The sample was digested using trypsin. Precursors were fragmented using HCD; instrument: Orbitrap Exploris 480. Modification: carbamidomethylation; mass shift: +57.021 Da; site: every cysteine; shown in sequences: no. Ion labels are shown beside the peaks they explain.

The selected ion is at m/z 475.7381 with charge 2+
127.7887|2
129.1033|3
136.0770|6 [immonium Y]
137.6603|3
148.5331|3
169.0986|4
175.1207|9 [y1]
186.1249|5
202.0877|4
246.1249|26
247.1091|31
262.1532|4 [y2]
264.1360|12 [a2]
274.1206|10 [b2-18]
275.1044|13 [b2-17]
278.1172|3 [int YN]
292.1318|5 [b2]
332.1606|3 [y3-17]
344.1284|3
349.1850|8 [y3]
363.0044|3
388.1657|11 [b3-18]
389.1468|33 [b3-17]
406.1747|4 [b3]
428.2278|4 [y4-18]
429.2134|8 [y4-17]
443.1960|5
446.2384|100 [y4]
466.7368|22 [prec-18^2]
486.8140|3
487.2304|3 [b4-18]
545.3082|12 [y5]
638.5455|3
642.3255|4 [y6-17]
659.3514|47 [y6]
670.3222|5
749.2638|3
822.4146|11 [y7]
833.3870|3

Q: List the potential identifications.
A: QYNVPSSR, probability 0.99

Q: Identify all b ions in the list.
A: b2 and b3.

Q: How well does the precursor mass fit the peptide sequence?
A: The mass error is -0.1 ppm, as the calculated m/z is 475.7381.